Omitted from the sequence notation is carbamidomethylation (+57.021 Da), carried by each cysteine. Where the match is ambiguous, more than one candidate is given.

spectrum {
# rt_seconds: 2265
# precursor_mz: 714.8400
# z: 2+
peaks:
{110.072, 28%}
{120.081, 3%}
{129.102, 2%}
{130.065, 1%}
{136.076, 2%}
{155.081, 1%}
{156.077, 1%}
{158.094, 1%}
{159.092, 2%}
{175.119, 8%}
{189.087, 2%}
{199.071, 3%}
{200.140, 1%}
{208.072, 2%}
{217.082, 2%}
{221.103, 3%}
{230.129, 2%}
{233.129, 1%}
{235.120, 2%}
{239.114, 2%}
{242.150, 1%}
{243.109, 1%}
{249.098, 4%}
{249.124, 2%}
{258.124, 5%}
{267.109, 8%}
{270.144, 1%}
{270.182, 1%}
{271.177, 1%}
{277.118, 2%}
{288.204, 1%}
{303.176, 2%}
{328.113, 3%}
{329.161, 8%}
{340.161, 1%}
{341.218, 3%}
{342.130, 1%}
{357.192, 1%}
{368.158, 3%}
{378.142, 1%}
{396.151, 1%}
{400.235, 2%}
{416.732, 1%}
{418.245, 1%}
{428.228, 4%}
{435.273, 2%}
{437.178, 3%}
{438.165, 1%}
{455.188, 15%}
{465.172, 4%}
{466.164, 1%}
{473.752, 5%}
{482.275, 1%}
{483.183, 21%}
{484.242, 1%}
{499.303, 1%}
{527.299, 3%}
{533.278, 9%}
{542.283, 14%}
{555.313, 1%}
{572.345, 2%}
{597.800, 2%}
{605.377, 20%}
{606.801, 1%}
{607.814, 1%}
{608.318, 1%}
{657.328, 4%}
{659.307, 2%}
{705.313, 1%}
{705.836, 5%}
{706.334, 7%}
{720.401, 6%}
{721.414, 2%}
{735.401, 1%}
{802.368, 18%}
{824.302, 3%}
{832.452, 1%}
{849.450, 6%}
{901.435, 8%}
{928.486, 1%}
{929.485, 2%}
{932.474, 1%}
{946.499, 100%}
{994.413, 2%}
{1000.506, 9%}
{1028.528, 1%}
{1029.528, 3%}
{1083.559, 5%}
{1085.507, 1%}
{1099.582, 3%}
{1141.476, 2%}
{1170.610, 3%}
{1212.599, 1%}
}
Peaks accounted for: y1 +R 175.119, y2 +I 288.204, y3 +F 435.273, y5 +GI 605.377, y6 +D 720.401, y7 +E 849.450, y8 +P 946.499, y8²⁺ 473.752, y9 +H 1083.559, y9²⁺ 542.283, y10 +E 1212.599, y10²⁺ 606.801, y11²⁺ +T 657.328, b2 +DT 217.082, b4 +EH 483.183, b7 +PED 824.302, b9 +GI 994.413, b10 +F 1141.476, y1-NH3 158.094, y2-NH3 271.177, y3-NH3 418.245, y8-H2O 928.486, y9-H2O²⁺ 533.278, y10-H2O²⁺ 597.800, b2-H2O 199.071, b3-H2O 328.113, b4-H2O 465.172, a2 189.087, a4 455.188, parent-H2O²⁺ 705.836, parent-NH3²⁺ 706.334, int HP 235.120, int EH-CO 239.114, int EH-H2O 249.098, int EH 267.109, int PED 342.130, int TEH 368.158, int PEDGIF 659.307, H immonium 110.072, F immonium 120.081
Top candidate: DTEHPEDGIFIR, high, 99%
Modifications: none; Formula: C62H93N17O22; Protein: Mitotic checkpoint protein BUB3 (BUB3, O43684); Position in protein: 303-314; Protein's organism: Homo sapiens; Residues whose order the peaks leave open: G8-I9

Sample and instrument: The biological material was derived from Homo sapiens. The fragmentation method was HCD.